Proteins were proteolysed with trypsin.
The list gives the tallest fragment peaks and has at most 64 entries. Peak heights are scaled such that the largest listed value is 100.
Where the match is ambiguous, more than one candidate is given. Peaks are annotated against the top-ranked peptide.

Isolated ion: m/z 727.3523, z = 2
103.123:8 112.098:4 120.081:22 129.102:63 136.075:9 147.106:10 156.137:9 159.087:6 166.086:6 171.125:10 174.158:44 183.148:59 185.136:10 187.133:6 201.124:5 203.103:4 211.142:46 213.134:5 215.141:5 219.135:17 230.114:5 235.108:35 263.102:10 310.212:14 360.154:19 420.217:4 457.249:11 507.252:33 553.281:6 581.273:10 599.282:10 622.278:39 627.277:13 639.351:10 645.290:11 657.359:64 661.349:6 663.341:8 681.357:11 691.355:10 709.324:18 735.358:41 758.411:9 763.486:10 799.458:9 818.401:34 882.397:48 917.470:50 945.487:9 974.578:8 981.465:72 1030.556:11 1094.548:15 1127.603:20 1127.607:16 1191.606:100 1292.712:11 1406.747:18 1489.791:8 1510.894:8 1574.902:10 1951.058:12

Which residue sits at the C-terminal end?
R (arginine).

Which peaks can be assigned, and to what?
{"y_4": 420.22, "y_5": 507.25, "y_6": 622.28, "y_7": 735.36, "y_8": 882.40, "y_9": 981.47, "y_10": 1094.55, "y_11": 1191.61, "b_2": 263.10, "b_3": 360.15, "y_8-CH4SO": 818.40, "y_9-CH4SO": 917.47, "y_10-CH4SO": 1030.56, "y_11-CH4SO": 1127.60, "a_2": 235.11, "internal PIV": 310.21, "internal PIVM[Oxidation]": 457.25, "imm F": 120.08}

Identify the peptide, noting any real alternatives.
1) DFPIVM[Oxidation]LN[Deamidated]STGSR (high, 99%)

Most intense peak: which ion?
m/z 1191.606 represents y_11, namely the last 11 residues (PIVMLNSTGSR), charge 1+.

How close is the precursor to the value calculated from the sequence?
The error is -1.3 ppm relative to the theoretical m/z of 727.3532.

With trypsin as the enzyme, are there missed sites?
Missed sites: 0.

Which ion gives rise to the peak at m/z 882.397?
At m/z 882.397: y_8, corresponding to the last 8 residues (MLNSTGSR), charge 1+.